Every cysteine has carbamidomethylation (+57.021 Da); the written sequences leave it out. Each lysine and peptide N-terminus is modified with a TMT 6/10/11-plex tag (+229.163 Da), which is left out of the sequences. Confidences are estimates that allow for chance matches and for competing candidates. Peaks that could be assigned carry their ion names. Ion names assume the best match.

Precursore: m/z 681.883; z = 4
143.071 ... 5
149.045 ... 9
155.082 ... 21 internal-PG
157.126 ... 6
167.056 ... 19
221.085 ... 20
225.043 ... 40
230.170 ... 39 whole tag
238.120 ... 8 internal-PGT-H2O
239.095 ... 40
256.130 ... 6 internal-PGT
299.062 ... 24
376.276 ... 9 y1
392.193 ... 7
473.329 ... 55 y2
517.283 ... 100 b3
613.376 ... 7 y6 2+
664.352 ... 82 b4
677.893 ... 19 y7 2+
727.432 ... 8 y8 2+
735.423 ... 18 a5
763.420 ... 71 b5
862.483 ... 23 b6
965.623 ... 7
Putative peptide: ATDFVVPGPGTVEMTYKPK, probability 0.99
Modifications: only the fixed ones; Protein: Isocitrate dehydrogenase [NADP] (idh1, Q802Y2); Location: 155-173

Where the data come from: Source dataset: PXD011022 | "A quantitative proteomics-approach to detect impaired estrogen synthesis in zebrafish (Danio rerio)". The material is from Danio rerio. Sample conditions: material: testis; time: 21 days exposure. The enzyme used for digestion was trypsin. Measurements were performed with Q Exactive as the instrument.